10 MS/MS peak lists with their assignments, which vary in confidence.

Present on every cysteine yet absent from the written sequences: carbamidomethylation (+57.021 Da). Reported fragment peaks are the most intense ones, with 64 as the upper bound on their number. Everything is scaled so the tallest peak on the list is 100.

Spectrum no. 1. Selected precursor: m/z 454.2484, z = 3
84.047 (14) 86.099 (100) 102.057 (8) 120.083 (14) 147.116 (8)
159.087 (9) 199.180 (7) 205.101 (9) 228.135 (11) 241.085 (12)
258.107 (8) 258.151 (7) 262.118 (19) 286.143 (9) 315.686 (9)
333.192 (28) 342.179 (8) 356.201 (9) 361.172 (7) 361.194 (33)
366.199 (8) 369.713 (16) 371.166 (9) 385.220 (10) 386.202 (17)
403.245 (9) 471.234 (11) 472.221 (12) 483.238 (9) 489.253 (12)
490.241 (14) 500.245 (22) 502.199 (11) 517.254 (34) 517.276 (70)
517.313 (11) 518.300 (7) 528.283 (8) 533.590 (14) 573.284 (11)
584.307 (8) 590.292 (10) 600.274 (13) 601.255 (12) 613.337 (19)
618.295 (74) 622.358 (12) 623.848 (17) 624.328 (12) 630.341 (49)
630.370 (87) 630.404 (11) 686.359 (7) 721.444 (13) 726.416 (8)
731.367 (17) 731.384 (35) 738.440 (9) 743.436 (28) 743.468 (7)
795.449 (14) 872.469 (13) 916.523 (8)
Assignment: FGGVQELLNQQK
Conf.: secure
Precursor error: +6.4 ppm
Matched intensity: 58%
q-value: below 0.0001
Neutral mass: 1359.723 Da
Fragment matches:
imm(L/I) 86.099
imm(E) 102.057
imm(F) 120.083
y1 147.116
b2 205.101
internal VQ 228.135
y2-NH3 258.151
b3 262.118
y5^2 315.686
internal GGVQ 342.179
b4 361.194
y3-H2O 385.220
y3-NH3 386.202
b5-H2O 471.234
b5-NH3 472.221
b5 489.253
y4-NH3 500.245
y4 517.276
b6-H2O 600.274
b6-NH3 601.255
y5-NH3 613.337
b6 618.295
y5 630.370
y6-NH3 726.416
b7 731.367
y6 743.436
y7 872.469

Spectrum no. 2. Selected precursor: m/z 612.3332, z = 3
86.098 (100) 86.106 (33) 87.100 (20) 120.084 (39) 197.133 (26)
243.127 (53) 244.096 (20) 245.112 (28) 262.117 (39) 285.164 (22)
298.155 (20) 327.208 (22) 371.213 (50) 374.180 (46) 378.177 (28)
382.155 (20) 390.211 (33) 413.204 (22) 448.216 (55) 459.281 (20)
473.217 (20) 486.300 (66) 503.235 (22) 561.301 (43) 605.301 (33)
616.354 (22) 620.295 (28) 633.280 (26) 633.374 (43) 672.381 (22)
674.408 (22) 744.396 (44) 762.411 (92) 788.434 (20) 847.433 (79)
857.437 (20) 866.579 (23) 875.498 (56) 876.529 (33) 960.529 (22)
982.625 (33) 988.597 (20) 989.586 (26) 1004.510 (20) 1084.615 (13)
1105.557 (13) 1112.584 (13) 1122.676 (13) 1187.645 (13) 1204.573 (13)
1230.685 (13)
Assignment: VVQDYLEILEFPELK
Conf.: probable
Precursor error: +0.7 ppm
Matched intensity: 41%
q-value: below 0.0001
Neutral mass: 1833.978 Da
Fragment matches:
imm(L/I) 86.098
imm(L/I) M+1 87.100
imm(F) 120.084
b3 327.208
y4 486.300
b5 605.301
y5-NH3 616.354
y5 633.374
y6-H2O 744.396
y6 762.411
b7 847.433
y7 875.498
b8 960.529
y8 988.597

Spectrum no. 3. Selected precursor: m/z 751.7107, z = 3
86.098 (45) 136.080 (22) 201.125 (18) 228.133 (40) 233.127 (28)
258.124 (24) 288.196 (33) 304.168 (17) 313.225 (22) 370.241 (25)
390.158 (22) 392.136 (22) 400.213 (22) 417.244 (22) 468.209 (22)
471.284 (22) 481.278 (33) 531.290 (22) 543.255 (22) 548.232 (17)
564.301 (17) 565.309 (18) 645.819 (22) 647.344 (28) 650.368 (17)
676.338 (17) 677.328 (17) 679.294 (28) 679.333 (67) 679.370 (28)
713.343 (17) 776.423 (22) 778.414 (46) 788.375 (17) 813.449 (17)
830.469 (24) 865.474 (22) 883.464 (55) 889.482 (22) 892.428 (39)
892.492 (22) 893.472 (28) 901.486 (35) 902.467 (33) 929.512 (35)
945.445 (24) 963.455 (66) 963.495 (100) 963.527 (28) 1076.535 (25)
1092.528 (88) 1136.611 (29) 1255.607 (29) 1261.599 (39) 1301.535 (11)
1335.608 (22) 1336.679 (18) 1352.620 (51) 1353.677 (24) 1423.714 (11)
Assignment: VAGLGTPSFAPYEANVDFEIR
Conf.: probable
Precursor error: -0.5 ppm
Matched intensity: 35%
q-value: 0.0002
Neutral mass: 2252.110 Da
Fragment matches:
imm(L/I) 86.098
b3 228.133
y3-NH3 400.213
y3 417.244
b6-H2O 481.278
y5 679.333
y6 778.414
b10-H2O 883.464
b10 901.486
y8 963.495
y9 1092.528
y10 1255.607
y11-NH3 1335.608
y12 1423.714

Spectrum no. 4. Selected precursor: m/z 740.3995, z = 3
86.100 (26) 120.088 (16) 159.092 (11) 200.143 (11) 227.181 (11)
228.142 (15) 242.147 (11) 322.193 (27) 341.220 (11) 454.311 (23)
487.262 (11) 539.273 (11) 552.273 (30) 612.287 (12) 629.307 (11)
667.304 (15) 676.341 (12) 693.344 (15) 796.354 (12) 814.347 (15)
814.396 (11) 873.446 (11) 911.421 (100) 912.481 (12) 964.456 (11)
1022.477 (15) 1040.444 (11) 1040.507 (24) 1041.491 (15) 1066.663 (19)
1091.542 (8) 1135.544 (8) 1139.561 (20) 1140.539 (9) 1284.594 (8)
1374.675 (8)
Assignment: NLLLLLTGQNVEPFDTEFR
Conf.: probable
Precursor error: +6.0 ppm
Matched intensity: 41%
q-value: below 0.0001
Neutral mass: 2218.177 Da
Fragment matches:
a2 200.143
y2 322.193
b3 341.220
b4 454.311
y4 552.273
y5 667.304
y6-H2O 796.354
y7 911.421
y8-H2O 1022.477

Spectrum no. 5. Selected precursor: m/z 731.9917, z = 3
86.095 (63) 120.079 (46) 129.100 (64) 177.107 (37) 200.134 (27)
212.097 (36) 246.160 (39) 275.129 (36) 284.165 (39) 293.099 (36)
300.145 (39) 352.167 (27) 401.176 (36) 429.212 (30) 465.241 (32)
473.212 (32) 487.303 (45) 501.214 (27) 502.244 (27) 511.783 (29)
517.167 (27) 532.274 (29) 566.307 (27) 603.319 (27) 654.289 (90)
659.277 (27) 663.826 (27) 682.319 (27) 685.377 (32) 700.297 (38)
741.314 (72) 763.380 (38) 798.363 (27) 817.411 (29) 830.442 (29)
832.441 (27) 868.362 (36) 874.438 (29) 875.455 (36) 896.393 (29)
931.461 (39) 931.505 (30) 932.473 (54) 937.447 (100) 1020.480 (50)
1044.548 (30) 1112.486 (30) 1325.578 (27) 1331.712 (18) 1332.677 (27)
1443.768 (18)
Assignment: GFFICDQPYEPVSPYSCK
Conf.: probable
Precursor error: -0.7 ppm
Matched intensity: 25%
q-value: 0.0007
Neutral mass: 2192.953 Da
Fragment matches:
imm(L/I) 86.095
imm(F) 120.079
b3 352.167
b4 465.241
y5 654.289
y6 741.314
b7 868.362
y8 937.447

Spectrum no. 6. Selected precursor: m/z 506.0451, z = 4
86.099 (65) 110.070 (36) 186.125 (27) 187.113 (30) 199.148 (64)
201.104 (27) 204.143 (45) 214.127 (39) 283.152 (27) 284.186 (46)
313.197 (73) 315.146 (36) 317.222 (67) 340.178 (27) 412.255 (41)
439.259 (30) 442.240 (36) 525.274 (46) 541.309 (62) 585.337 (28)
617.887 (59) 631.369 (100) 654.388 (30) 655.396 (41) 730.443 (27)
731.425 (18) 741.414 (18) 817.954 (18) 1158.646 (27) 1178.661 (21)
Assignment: VVNVELPIEANLVWQLGK
Conf.: probable
Precursor error: +7.7 ppm
Matched intensity: 44%
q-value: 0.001
Neutral mass: 2020.151 Da
Fragment matches:
imm(L/I) 86.099
y2-H2O 186.125
y2-NH3 187.113
b2 199.148
y3 317.222
b4 412.255
b5 541.309
y5 631.369
b6 654.388
y6 730.443
b11 1178.661

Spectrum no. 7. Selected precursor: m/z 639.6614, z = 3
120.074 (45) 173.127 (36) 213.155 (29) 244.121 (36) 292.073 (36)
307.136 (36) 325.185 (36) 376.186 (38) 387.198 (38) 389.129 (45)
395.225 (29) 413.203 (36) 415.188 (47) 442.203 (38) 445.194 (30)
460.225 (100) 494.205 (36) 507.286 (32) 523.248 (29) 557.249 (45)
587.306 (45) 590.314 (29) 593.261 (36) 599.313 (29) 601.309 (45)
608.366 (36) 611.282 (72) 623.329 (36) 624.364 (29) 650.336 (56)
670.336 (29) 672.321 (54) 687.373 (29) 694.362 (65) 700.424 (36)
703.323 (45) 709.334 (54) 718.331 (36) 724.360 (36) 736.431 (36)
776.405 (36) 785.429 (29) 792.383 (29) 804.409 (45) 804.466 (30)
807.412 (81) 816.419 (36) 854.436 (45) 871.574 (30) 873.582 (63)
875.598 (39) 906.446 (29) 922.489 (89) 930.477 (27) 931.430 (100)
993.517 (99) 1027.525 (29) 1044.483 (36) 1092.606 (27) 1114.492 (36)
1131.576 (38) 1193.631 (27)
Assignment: HSEASVLTVADLADLFTK
Conf.: probable
Precursor error: -13.9 ppm
Matched intensity: 28%
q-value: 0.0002
Neutral mass: 1915.962 Da
Fragment matches:
internal DLF 376.186
y3 395.225
b8^2 413.203
b5-H2O 494.205
b6-H2O 593.261
b6 611.282
y5 623.329
y6 694.362
b7 724.360
b8-H2O 807.412
b9-H2O 906.446
y8 922.489
y9 993.517
y10 1092.606
y11 1193.631

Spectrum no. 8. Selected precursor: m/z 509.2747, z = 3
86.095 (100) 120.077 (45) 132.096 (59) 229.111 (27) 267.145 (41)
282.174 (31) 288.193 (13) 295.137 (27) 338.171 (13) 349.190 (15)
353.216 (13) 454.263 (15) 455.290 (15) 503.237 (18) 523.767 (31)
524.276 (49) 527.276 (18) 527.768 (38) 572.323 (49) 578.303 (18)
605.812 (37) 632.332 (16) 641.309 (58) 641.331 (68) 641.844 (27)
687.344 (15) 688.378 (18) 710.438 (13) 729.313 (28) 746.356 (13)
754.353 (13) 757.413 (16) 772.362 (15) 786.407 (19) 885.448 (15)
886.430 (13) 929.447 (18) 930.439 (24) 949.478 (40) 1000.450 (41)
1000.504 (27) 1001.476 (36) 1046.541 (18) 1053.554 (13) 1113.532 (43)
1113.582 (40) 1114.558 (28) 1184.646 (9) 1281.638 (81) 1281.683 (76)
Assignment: APIASIHSFELDLL
Conf.: uncertain
Neutral mass: 1524.802 Da
Fragment matches:
imm(L/I) 86.095
b4 353.216
y4-H2O 455.290
b10^2 527.276
y10-H2O^2 578.303
b12-H2O^2 632.332
b12^2 641.331
b10 1053.554
b12 1281.638

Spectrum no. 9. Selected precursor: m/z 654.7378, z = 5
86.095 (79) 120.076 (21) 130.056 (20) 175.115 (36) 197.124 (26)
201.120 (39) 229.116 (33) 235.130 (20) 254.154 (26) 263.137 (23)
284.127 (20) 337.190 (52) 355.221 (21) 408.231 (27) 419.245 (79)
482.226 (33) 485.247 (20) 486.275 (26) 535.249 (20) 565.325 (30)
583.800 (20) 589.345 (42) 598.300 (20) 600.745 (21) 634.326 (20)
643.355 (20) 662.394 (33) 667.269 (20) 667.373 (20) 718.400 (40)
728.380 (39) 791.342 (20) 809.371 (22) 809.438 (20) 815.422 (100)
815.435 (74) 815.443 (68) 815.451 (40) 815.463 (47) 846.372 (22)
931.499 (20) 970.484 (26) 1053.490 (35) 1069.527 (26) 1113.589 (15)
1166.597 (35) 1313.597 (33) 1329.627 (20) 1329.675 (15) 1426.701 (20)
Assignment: GPVTIPYPLFQSHVEDLYVEGLPEGIPFR
Conf.: probable
Precursor error: -8.6 ppm
Matched intensity: 33%
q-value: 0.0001
Neutral mass: 3268.653 Da
Fragment matches:
imm(L/I) 86.095
b3 254.154
internal PEG 284.127
b4-H2O 337.190
y7^2 408.231
y3 419.245
internal PLFQ 486.275
b6 565.325
y5 589.345
y6 718.400
y7 815.443
y20^2 1166.597

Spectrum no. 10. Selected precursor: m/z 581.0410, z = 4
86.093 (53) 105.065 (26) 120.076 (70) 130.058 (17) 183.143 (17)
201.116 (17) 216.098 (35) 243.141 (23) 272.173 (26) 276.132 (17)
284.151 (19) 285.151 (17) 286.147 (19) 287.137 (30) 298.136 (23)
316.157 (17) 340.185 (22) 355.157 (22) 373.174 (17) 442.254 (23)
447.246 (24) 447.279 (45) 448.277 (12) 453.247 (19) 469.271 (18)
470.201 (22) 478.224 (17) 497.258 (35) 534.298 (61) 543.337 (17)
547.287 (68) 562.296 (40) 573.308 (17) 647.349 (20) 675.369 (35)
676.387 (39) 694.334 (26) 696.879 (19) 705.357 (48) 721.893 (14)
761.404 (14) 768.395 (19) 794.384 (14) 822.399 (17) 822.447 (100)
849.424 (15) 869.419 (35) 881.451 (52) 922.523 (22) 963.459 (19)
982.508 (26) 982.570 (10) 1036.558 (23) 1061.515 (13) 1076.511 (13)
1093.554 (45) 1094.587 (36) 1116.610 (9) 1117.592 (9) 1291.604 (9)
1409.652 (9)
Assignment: SQAPLESSLDSLGDVFLDSGRK
Conf.: probable
Precursor error: -8.5 ppm
Matched intensity: 28%
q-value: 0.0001
Neutral mass: 2320.135 Da
Fragment matches:
b2 216.098
b3 287.137
internal PLE 340.185
internal DSLG 373.174
y10^2 547.287
y5 562.296
y12^2 647.349
y6 675.369
y14^2 761.404
y7 822.447
y9 1036.558
y10 1093.554

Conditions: In terms of species, the sample is from Homo sapiens. Digestion of the proteins employed trypsin. Source instrument: TripleTOF 5600.